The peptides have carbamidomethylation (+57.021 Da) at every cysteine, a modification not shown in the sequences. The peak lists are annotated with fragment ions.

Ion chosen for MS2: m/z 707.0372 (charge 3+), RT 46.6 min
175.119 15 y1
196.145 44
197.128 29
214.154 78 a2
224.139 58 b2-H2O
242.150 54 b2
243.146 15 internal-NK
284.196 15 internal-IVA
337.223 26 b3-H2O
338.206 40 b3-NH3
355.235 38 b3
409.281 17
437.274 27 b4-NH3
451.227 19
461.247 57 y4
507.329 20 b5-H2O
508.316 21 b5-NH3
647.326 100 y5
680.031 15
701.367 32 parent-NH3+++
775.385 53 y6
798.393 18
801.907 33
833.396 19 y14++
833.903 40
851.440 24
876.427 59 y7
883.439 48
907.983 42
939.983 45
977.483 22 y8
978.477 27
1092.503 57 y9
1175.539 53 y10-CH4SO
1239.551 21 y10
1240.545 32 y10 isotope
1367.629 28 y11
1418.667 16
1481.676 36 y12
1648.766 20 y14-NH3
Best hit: QLIVAINKM(ox)DTTQWSQAR
Conf.: almost certain, 99%
Error: +0.3 ppm; Share of listed intensity explained: 71%; Bond coverage: 13 of 17; From protein: Elongation factor 1-alpha (TEF, Q09069); Order not shown by the fragments: Q1-L2, A5-I6, S15-A17

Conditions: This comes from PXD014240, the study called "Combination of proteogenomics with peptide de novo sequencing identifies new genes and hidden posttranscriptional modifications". The analysed material came from Sordaria macrospora. Recorded for this sample: strain: R19027 (wild type); genotype: wild type; genome: PRJNA391581; material: mycelium; time: 7 days; medium: BMM liquid medium; method: trypsin digestion, pH 8. Peptides were generated by digestion with trypsin.